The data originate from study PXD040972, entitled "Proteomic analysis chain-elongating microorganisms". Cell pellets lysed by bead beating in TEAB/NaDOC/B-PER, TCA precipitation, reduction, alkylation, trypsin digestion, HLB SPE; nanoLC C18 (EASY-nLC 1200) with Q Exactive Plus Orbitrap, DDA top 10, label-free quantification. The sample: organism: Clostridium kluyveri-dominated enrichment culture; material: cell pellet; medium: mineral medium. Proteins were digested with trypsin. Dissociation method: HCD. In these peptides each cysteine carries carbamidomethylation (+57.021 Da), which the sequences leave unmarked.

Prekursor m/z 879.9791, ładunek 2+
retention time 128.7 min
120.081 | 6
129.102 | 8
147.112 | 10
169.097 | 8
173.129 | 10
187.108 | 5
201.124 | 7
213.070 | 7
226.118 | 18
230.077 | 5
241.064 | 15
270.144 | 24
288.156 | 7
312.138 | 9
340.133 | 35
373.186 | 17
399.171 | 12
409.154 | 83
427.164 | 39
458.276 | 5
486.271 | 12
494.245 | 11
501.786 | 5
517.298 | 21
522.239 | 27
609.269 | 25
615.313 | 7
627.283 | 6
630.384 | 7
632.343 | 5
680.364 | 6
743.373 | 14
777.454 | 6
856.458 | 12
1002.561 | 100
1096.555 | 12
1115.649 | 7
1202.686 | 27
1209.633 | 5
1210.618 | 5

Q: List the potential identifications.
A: CPVSISIPQFIEQIK
Match probability: 0.99
Also possible: none

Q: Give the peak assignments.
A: 120.081 (imm(F)), 129.102 (y1-H2O), 147.112 (y1), 270.144 (internal SIS-H2O), 288.156 (internal SIS), 373.186 (internal PQF), 486.271 (internal IPQF), 501.786 (y8++), 517.298 (y4), 615.313 (internal PQFIE), 630.384 (y5), 743.373 (internal PQFIEQ), 777.454 (y6), 1002.561 (y8), 1115.649 (y9), 1202.686 (y10)

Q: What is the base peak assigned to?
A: m/z 1002.561 represents y8, namely the last 8 residues (PQFIEQIK), charge 1+.